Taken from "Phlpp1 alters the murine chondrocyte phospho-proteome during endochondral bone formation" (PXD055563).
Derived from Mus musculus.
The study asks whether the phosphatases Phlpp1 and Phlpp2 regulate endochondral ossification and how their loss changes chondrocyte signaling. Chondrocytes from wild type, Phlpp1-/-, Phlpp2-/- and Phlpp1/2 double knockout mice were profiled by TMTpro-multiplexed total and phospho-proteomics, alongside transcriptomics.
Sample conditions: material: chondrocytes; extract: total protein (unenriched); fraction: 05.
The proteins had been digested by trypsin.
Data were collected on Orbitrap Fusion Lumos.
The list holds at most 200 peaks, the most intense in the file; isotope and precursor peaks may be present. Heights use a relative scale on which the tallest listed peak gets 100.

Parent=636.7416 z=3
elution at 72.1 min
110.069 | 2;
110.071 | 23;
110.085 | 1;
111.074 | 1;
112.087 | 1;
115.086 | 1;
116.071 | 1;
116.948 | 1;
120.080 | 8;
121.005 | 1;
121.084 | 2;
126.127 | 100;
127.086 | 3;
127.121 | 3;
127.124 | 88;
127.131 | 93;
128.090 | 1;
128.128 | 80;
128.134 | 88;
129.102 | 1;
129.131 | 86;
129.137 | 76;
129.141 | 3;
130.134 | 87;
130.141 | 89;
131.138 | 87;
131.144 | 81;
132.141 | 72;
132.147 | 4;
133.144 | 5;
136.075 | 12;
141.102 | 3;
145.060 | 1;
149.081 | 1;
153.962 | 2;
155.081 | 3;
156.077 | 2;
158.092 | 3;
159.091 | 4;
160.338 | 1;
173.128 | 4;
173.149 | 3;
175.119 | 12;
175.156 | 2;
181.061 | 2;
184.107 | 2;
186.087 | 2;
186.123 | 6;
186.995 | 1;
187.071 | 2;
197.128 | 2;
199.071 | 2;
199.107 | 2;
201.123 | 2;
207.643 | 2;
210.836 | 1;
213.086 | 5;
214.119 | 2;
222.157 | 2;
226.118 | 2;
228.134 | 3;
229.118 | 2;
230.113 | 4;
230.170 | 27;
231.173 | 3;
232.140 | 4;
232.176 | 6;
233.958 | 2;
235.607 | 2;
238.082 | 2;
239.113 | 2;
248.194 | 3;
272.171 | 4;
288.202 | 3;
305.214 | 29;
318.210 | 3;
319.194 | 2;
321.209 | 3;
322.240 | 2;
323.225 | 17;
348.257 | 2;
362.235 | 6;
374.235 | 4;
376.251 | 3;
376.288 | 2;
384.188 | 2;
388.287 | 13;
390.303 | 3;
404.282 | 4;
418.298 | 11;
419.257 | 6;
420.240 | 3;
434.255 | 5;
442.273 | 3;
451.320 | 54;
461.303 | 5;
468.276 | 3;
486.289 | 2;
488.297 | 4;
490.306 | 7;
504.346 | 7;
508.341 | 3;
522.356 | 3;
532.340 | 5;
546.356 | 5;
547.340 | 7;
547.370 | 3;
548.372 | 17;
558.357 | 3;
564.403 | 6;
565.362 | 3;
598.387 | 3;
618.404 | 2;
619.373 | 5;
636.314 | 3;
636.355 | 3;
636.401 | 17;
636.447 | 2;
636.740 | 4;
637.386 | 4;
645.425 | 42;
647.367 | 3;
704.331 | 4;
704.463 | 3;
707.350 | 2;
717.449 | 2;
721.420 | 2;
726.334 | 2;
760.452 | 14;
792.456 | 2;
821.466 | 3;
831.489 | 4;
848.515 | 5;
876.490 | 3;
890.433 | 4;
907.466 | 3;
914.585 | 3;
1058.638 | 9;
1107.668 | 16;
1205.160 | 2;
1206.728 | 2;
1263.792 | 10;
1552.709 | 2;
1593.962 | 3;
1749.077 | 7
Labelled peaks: tag reporter = 126.127 | tag reporter = 127.121 | tag reporter = 127.124 | tag reporter = 127.131 | tag reporter = 128.128 | tag reporter = 128.134 | tag reporter = 129.131 | tag reporter = 129.137 | tag reporter = 129.141 | tag reporter = 130.134 | tag reporter = 130.141 | tag reporter = 131.138 | tag reporter = 131.144 | tag reporter = 132.141 | tag reporter = 132.147 | tag reporter = 133.144 | tag ion = 305.214 | b1 = 362.235 | b2 = 419.257 | y1 = 451.320 | a3 = 504.346 | b3 = 532.340 | y2 = 548.372 | DAK[+304.2071] internal = 619.373 | p³⁺ = 636.740 | b4 = 645.425 | b5 = 760.452 | b6 = 831.489 | b7 = 1263.792
First choice: [+304.2071]-GGILDAK[+304.2071]PPK[+304.2071] - 0.99
Precursor error: +0.2 ppm | Matched intensity: 73% | Backbone bonds with an ion: 9 of 9 | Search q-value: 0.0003 | Precursor neutral mass: 1907.203 Da | Order not shown by the fragments: none